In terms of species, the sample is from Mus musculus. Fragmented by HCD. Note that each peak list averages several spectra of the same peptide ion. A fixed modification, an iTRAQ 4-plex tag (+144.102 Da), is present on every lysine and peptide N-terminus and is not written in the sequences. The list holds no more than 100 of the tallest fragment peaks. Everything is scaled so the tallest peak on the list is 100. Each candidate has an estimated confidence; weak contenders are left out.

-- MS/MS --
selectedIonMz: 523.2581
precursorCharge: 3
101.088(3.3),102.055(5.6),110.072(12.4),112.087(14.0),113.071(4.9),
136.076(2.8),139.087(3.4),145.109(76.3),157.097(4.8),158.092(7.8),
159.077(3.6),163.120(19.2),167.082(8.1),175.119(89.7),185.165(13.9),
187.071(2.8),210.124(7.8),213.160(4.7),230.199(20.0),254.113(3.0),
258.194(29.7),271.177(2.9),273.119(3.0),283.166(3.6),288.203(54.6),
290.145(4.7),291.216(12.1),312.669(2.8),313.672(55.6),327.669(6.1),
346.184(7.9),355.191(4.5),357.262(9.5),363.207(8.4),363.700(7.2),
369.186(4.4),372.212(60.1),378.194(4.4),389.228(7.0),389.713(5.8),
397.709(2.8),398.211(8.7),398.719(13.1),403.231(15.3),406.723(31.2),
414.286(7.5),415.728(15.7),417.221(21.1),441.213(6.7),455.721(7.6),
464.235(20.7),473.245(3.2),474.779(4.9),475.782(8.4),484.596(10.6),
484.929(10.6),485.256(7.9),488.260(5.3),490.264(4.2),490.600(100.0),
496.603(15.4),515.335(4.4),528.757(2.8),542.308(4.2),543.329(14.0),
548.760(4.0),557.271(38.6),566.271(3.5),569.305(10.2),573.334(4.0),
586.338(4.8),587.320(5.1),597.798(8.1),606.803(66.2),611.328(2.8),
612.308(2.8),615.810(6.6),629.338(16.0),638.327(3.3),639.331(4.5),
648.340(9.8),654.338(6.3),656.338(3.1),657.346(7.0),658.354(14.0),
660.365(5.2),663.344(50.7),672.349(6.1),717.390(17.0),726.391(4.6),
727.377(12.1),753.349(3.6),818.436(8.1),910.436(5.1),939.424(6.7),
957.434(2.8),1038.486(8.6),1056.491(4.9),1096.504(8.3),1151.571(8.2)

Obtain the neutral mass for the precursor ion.
1566.752 Da = 3 × (m/z − 1.00728).

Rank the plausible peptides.
IVGEDS[+79.9663]PSRLDR (very strong)

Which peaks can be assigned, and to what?
490.600 (prec-H3PO4(3+)), 175.119 (y1), 145.109 (intact tag), 606.803 (y11-H3PO4(2+)), 372.212 (y6(2+)), 557.271 (y10-H3PO4(2+)), 406.723 (y7-H3PO4(2+)), 258.194 (b1), 464.235 (y8-H3PO4(2+)), 230.199 (a1), 629.338 (y5-NH3), 403.231 (y3), 658.354 (b5), 112.087 (immonium R-NH3), 543.329 (b4), 727.377 (b6-H3PO4), 569.305 (internal-PSRLD), 648.340 (b11-H3PO4(2+)), 357.262 (b2), 363.207 (y6-H2O(2+)), 158.092 (y1-NH3), 414.286 (b3), 363.700 (y6-NH3(2+)), 102.055 (immonium E), 157.097 (internal-VG), 290.145 (y2), 726.391 (y6-NH3), 515.335 (a4), 542.308 (y4-NH3), 159.077 (internal-GE-CO), 273.119 (y2-NH3), 528.757 (y9-H3PO4(2+)), 187.071 (internal-GE)